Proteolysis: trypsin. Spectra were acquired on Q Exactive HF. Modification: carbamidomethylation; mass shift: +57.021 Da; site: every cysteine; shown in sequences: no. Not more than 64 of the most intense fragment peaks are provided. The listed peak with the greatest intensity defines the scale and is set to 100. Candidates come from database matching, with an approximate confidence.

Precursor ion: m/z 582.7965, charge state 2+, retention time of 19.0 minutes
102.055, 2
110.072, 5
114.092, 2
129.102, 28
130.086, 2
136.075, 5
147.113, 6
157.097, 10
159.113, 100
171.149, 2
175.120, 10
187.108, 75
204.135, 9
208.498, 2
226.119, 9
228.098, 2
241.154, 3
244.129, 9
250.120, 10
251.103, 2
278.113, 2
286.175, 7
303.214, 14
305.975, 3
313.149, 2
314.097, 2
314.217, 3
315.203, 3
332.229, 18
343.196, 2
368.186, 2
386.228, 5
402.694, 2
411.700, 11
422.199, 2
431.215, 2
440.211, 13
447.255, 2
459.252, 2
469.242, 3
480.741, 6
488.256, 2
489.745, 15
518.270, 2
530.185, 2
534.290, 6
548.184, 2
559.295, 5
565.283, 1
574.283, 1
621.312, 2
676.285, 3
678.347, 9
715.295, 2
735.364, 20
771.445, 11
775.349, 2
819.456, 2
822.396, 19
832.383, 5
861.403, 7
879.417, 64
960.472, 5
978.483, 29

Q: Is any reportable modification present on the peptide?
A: None.

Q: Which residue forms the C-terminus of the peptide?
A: Lysine (K)

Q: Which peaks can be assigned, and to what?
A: 147.113 (y1); 204.135 (y2); 332.229 (y3); 447.255 (y4); 534.290 (y5); 621.312 (y6); 678.347 (y7); 735.364 (y8); 368.186 (y8++); 822.396 (y9); 411.700 (y9++); 879.417 (y10); 440.211 (y10++); 978.483 (y11); 489.745 (y11++); 187.108 (b2); 286.175 (b3); 343.196 (b4); 129.102 (y1-H2O); 130.086 (y1-NH3); 314.217 (y3-H2O); 315.203 (y3-NH3); 402.694 (y9-H2O++); 861.403 (y10-H2O); 960.472 (y11-H2O); 480.741 (y11-H2O++); 469.242 (b6-H2O); 159.113 (a2); 574.283 (precursor-NH3++); 157.097 (internal VG); 244.129 (internal DK)

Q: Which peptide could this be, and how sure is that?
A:
- SVVGSGGSSDKGK (secure)

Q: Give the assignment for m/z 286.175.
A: It is b3 at m/z 286.175: the first 3 residues (SVV), charge 1+.

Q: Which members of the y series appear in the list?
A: y1, y2, y3, y4, y5, y6, y7, y8, y9, y10 and y11.

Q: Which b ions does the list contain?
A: b2, b3 and b4.

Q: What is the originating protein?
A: NAD-dependent protein deacetylase sirtuin-3, mitochondrial (SIRT3, Q9NTG7), residues 110 to 122.